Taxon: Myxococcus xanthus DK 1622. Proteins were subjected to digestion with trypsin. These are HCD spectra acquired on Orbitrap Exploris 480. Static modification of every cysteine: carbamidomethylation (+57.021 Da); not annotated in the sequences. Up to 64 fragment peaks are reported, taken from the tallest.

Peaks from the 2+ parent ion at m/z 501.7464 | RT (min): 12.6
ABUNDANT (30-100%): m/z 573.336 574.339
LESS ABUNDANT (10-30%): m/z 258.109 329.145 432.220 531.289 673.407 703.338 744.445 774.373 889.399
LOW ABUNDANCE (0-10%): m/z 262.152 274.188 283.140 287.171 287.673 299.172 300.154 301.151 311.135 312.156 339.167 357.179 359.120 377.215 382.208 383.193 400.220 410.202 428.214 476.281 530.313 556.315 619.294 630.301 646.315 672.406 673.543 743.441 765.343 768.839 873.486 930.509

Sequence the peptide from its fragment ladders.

Since the precursor at m/z 501.7464 has charge 2+, its neutral mass is 1001.478 Da.

y-ion ladder, read starting at the C-terminus, from H2O plus a proton (19.018):
y 432.220: +413.202 = unidentified residues
y 531.289: +99.069 = V
y 646.315: +115.026 = D
y 703.338: +57.023 = G
y 774.373: +71.035 = A
y 889.399: +115.026 = D
The last y ion falls 113.09 short of MH+, which corresponds to L/I

Starting from a proton (1.007), the b series reads from the N-terminus:
b 300.154: +299.147 = a gap that may be L/I + W (this step gives no order)
b 357.179: +57.025 = G

Sequence with mass gaps: LDAGDV<gap 413.202>. L is written for L/I.

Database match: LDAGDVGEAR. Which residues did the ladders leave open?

413.202: GEAR, 413.202 by calculation
Whole peptide: calculated 1001.478 Da, measured 1001.478.

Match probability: 99%
Matched peaks: 300.15 (b3); 339.17 (b4-H2O); 357.18 (b4); 359.12 (internal DAGD); 432.22 (y4); 531.29 (y5); 646.32 (y6); 703.34 (y7); 774.37 (y8); 889.40 (y9)
Further peaks fit a co-eluting peptide: AGEAVPVTTR [z=2] - 258.11 (b3); 329.15 (b4); 377.22 (y3); 428.21 (b5); 476.28 (y4); 573.34 (y5); 672.41 (y6); 743.44 (y7)